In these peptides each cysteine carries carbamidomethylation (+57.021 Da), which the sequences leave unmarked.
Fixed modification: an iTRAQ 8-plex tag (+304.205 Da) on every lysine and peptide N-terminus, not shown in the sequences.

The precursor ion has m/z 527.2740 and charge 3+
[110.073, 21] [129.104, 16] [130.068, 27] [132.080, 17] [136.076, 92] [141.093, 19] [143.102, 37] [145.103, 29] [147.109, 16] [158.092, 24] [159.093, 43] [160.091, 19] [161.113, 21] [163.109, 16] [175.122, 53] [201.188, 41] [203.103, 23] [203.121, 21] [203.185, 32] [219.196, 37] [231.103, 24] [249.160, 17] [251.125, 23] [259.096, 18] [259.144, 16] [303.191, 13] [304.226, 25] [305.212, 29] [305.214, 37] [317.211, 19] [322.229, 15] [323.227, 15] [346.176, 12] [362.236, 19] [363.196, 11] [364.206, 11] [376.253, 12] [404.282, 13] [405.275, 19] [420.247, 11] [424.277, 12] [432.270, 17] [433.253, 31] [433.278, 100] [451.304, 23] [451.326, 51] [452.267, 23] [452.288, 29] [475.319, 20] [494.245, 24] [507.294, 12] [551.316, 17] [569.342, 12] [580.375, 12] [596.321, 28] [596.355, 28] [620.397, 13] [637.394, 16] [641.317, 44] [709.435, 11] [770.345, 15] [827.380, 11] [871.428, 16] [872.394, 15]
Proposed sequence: QYLTEFMSTR
Certainty: secure, 99%
Could also be: nothing close
Modifications: only the fixed ones | Calculated monoisotopic mass: 1578.8019 Da | Cleavages seen: 7 of 9 | Precursor neutral mass: 1578.800 Da | Stretches of unproven order: Y2-L3, S8-T9
Peak identities: 136.076: imm Y; 158.092: y1-NH3; 175.122: y1; 259.144: y2-NH3; 346.176: y3-NH3; 363.196: y3; 405.275: a1; 433.278: b1; 494.245: y4; 641.317: y5; 709.435: b3; 770.345: y6

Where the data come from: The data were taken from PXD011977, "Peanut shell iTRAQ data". This sample is of Arachis hypogaea origin. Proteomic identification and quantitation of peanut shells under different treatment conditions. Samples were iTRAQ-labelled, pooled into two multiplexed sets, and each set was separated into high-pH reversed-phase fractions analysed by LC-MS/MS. Recorded for this sample: run type: fraction series; material: shell; extract: high-pH reversed-phase peptide fraction; itraq channels: mixed treatment conditions. Proteolysis: trypsin. Mass spectrometer: TripleTOF 5600.